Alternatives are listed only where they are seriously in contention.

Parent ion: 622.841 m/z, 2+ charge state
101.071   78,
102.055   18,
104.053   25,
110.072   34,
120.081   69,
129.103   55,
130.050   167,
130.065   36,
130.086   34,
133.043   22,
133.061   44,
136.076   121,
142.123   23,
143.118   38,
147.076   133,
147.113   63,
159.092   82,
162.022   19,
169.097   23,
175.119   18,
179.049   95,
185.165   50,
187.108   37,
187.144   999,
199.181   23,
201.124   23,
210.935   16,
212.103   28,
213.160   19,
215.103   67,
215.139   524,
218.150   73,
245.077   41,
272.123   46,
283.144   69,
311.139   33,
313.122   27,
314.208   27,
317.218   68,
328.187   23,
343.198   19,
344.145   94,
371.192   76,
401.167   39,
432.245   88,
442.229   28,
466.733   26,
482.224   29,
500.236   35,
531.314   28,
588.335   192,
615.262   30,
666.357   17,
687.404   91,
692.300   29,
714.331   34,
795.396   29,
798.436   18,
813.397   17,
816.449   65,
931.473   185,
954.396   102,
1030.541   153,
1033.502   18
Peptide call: TLVDEVGVDVAK (high)
Formula: C54H93N13O20; Calculated monoisotopic mass: 1243.6660 Da; Share of listed intensity explained: 66%; Cleavages seen: 10 of 11; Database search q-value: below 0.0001; Protein match: Trifunctional enzyme subunit alpha, mitochondrial (HADHA, P40939); Location: 586-597; Species: Homo sapiens; Stretches of unproven order: T1-L2
Fragment assignments:
- a2, 187.144
- b2, 215.139
- y6, 588.335
- y9, 931.473
- y10, 1030.541
- int(VDE), 344.145
- y7, 687.404
- y4, 432.245
- int(VGVD), 371.192
- y2, 218.150
- y3, 317.218
- int(VD), 215.103
- y8, 816.449
- y1, 147.113
- y1-H2O, 129.103
- int(LV-CO), 185.165
- int(GVD), 272.123
- int(DE), 245.077
- int(DEVG), 401.167
- int(VD-CO), 187.108
- y1-NH3, 130.086
- y5, 531.314
- b3, 314.208
- int(LVD), 328.187
- y2-NH3, 201.124
- int(LV), 213.160
- y8-H2O, 798.436
- Imm-E, 102.055

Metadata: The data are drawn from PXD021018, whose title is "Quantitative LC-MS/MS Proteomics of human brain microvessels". Species: Homo sapiens. Digestion of the proteins employed trypsin. Fragmentation by HCD; spectra measured on Q Exactive HF.